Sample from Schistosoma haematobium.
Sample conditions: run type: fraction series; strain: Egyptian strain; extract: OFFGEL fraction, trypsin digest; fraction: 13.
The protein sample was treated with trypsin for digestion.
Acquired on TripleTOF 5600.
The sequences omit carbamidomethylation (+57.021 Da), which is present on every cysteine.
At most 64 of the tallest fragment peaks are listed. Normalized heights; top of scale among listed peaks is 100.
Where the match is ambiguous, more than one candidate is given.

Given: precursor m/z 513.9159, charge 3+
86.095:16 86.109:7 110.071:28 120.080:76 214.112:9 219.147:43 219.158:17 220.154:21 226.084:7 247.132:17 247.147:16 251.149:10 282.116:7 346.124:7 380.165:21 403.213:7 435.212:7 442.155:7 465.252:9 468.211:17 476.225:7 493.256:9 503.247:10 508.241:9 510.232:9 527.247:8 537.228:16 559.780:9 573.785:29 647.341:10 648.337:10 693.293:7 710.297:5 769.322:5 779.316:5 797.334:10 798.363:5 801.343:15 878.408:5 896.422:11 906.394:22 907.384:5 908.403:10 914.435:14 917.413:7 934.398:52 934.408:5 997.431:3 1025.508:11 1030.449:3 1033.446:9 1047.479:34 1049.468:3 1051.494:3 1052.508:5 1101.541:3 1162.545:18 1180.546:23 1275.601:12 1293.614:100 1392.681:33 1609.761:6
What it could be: none found